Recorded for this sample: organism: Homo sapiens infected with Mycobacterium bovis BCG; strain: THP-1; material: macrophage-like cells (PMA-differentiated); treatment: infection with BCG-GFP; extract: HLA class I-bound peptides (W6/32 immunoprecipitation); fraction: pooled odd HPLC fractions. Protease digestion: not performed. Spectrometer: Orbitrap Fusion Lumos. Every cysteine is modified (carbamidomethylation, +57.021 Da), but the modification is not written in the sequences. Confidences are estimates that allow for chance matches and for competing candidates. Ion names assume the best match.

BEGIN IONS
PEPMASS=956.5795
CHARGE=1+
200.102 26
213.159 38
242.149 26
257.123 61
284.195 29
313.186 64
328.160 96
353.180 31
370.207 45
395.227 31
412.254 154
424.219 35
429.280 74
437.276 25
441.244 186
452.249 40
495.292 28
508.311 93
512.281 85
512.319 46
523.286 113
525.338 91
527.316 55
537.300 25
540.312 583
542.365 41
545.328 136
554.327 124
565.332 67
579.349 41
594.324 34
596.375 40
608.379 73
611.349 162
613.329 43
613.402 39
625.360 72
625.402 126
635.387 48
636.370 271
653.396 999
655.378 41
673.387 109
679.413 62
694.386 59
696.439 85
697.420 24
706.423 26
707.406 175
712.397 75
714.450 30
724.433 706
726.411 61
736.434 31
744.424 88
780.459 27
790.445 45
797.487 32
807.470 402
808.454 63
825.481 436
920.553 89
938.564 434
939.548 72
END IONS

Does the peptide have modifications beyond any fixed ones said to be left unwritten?
No.

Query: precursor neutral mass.
Applying (m/z − 1.00728) × 1 yields 955.572 Da.

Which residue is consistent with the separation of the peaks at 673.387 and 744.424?
gap=71.037; residue=alanine (A); residue mass=71.037

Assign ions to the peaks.
internal AQ = 200.102; b2 = 213.159; internal QI = 242.149; internal QQ = 257.123; b3 = 284.195; internal LAQ = 313.186; internal AQQ = 328.160; internal QQI = 370.207; b4-NH3 = 395.227; b4 = 412.254; internal LAQQ = 441.244; a5 = 512.319; b5-NH3 = 523.286; y5-H2O = 527.316; b5 = 540.312; y5 = 545.328; a6 = 625.402; b6-H2O = 635.387; b6-NH3 = 636.370; b6 = 653.396; y6-H2O = 655.378; y6 = 673.387; a7 = 696.439; b7-H2O = 706.423; b7-NH3 = 707.406; b7 = 724.433; y7-H2O = 726.411; y7 = 744.424; a8 = 797.487; b8-H2O = 807.470; b8-NH3 = 808.454; b8 = 825.481; prec-H2O = 938.564; prec-NH3 = 939.548

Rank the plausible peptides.
* VLAQQIATL (99%)

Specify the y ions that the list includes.
y5, y6 and y7.

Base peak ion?
It is b6 at m/z 653.396: the first 6 residues (VLAQQI), charge 1+.